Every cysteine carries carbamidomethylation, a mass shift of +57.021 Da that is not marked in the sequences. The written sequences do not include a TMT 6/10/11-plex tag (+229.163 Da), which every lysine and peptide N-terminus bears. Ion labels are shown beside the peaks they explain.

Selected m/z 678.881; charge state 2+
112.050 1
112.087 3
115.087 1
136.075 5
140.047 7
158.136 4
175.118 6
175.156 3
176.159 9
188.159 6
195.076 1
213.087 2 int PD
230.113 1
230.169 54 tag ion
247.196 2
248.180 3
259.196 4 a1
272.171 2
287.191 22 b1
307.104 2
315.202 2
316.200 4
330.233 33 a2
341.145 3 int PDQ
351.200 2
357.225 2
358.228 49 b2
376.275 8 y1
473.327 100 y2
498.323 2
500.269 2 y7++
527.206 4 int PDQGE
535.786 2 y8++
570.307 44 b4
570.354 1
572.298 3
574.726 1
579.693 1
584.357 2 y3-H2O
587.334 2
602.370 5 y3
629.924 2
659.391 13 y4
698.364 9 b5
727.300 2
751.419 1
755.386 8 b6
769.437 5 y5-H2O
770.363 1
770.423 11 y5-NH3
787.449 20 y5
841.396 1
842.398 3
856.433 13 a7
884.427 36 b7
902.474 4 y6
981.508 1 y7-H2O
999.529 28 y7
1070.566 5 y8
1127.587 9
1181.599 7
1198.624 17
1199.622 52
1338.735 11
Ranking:
1. GAPDQGEPK (confident)
Formula: C53[13C]8H99N13[15N]2O19
Protein: Uncharacterized protein (NEMVEDRAFT_v1g174172, A7STJ8)
Protein's organism: Nematostella vectensis
Observed mass: 1355.747 Da

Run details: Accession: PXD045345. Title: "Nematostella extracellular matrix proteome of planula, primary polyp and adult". Sample origin: Nematostella vectensis. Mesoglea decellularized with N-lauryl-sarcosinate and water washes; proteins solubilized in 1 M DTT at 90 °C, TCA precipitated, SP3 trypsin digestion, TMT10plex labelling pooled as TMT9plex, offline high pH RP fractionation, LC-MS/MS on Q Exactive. Sample conditions: material: decellularized mesoglea (extracellular matrix). Proteins were cut into peptides with trypsin. MS instrument: Q Exactive.